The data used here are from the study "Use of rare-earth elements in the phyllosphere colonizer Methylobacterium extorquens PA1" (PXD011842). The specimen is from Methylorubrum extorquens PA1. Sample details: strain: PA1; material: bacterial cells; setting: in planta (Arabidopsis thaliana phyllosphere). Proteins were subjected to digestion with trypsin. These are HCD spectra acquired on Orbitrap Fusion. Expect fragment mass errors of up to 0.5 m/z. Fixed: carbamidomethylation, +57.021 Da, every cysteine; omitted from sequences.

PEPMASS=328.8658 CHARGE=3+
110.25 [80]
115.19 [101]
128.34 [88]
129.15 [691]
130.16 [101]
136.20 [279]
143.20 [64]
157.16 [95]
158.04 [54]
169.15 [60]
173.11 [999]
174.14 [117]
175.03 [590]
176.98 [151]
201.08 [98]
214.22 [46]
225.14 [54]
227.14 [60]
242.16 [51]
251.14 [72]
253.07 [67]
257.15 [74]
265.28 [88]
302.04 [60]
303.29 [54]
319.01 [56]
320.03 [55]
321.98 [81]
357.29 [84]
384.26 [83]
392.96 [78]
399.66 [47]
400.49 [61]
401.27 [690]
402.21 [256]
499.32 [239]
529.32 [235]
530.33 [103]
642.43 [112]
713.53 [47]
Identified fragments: y1 +R at 175.03, y3 +PE at 401.27, y4 +K at 529.32, y4++ at 265.28, y5 +L at 642.43, y5++ at 321.98, y6 +A at 713.53, y6++ at 357.29, y7++ +A at 392.96, y1-H2O at 157.16, a2 at 173.11, b2 or y3++ at 201.08, y3 isotope at 402.21, y4 isotope at 530.33
Suggested sequence: SLAALKPER
Assignment confidence: firm
Runners-up: -
PTMs: none
Monoisotopic mass: 983.5764 Da
Matched intensity: 55%